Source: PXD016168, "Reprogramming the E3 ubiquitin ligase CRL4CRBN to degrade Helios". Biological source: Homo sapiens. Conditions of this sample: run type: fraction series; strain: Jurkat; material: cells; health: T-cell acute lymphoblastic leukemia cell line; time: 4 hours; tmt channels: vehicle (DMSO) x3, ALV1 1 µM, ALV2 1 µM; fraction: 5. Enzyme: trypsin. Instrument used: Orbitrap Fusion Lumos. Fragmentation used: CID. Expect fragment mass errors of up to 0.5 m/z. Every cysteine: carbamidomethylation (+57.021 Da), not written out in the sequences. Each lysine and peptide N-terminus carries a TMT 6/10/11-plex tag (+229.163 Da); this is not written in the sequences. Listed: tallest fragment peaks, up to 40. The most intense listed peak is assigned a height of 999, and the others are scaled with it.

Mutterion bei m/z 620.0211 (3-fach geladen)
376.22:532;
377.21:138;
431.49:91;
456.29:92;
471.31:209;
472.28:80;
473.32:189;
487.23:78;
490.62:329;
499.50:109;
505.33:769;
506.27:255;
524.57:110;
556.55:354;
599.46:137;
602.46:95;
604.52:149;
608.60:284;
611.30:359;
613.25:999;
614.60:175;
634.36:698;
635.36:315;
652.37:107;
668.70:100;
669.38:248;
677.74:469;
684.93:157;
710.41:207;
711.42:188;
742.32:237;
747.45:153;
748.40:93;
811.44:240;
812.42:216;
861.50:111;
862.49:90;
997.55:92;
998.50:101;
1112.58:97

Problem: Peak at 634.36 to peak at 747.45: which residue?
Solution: gap=113.09; residue=leucine or isoleucine (L/I); residue mass=113.08

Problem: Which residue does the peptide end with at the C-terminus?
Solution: Lysine, i.e. K.

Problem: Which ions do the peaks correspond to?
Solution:
376.22 y1
505.33 y2
634.36 y3
747.45 y4
861.50 y5
431.49 y5^2
524.57 y6^2
471.31 b2
710.41 b5
811.44 b6
997.55 b7
499.50 b7^2
556.55 b8^2
613.25 b9^2
677.74 b10^2
487.23 y2-H2O
490.62 b7-H2O^2
377.21 y1 iso1
472.28 b2 iso1
506.27 y2 iso1
635.36 y3 iso1
748.40 y4 iso1

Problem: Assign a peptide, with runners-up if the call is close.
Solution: LQPAATWNLEEK (confidence 99%)

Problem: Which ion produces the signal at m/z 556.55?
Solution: The peak at m/z 556.55 is b8^2: the first 8 residues (LQPAATWN), charge 2+.